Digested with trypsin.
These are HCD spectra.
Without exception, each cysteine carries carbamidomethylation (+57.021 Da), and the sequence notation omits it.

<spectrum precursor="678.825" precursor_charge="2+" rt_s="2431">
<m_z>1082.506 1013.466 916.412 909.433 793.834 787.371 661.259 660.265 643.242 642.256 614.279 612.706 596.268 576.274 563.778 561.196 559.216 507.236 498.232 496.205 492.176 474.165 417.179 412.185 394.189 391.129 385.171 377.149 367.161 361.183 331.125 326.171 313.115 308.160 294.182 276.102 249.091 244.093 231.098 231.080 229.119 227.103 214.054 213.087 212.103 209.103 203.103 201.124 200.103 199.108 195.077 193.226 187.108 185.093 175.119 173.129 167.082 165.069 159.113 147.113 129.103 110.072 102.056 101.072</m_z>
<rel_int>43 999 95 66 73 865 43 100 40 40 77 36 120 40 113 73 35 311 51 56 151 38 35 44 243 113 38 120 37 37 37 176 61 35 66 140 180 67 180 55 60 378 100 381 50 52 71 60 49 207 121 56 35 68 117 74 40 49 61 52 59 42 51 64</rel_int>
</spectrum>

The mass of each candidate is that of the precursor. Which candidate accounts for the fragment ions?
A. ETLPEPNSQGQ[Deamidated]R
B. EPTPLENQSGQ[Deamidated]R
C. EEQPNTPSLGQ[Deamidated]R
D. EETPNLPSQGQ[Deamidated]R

A: ETLPEPNSQGQ[Deamidated]R. The b and y ion matches total 10 for A, 5 for B, 2 for C and 3 for D.

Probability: 90%
Close rivals: ETLPEPNSQ[Deamidated]GQR - 5%
Marked peaks (first sequence): 101.07 (imm Q), 102.06 (a1), 175.12 (y1), 199.11 (PE-CO internal), 203.10 (a2), 212.10 (PN internal), 213.09 (b2-H2O), 227.10 (PE internal), 231.10 (b2), 326.17 (b3-H2O), 361.18 (y3), 394.19 (y7^2), 498.23 (y9-H2O^2), 507.24 (y9^2), 563.78 (y10^2), 576.27 (y5), 787.37 (y7), 916.41 (y8), 1013.47 (y9)